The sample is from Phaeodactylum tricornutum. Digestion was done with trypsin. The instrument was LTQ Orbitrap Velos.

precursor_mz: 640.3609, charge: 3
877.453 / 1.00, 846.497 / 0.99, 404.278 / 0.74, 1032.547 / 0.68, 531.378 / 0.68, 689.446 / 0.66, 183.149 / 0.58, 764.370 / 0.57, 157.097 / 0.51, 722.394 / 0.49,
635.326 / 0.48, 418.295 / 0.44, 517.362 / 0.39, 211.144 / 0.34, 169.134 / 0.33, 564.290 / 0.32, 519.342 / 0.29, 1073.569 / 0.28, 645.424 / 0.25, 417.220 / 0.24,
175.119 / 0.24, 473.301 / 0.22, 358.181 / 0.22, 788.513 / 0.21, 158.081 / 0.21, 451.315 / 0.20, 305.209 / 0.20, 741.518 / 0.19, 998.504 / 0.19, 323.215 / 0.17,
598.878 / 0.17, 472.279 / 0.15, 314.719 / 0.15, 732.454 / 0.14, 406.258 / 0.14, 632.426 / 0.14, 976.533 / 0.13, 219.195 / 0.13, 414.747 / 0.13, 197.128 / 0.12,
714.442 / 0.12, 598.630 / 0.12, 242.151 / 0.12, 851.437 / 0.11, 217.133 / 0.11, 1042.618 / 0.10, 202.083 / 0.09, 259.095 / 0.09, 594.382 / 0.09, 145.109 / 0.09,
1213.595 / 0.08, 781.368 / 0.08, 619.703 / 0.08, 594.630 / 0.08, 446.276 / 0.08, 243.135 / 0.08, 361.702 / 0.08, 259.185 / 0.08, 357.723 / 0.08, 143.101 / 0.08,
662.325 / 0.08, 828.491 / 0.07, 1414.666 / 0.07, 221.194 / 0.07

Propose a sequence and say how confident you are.
1. [iTRAQ8plex]-VLQSNPVLEAFGNAR [near certain, 99%]

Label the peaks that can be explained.
y1	175.12
b1	404.28
y4	417.22
b2	517.36
y5	564.29
y6	635.33
b3	645.42
b4-H2O	714.44
b4	732.45
y7	764.37
b5-H2O	828.49
b5	846.50
y8	877.45
b7	1042.62
y10	1073.57